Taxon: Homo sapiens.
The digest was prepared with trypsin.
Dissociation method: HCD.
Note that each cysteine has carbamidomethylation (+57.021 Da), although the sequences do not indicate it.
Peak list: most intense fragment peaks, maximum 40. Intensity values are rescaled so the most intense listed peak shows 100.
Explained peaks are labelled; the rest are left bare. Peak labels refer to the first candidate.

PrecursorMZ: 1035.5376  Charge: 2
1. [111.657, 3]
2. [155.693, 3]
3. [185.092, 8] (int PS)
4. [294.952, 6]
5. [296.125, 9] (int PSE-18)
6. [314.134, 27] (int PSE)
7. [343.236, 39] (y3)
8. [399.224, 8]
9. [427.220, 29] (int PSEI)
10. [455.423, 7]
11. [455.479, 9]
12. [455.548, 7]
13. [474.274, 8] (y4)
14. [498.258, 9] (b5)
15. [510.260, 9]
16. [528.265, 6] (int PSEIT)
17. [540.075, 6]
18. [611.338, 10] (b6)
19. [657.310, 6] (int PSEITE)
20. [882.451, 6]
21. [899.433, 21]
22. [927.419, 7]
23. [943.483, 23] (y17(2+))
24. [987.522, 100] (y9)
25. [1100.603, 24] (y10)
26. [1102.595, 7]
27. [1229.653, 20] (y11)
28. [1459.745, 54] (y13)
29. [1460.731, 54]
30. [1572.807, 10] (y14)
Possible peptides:
#1 LAPSEITEELPSSQ(deam)LMPVK [90%]
Modifications: deamidation on Q14
Precursor error: +0.2 ppm
Backbone bonds with an ion: 8 of 18
Protein: Zinc finger protein 396 (ZNF396, Q96N95)
Taxon: Homo sapiens
Observed mass: 2069.061 Da
Order not shown by the fragments: L1-A2, P3-E5, T7-E8, P11-L15, P17-K19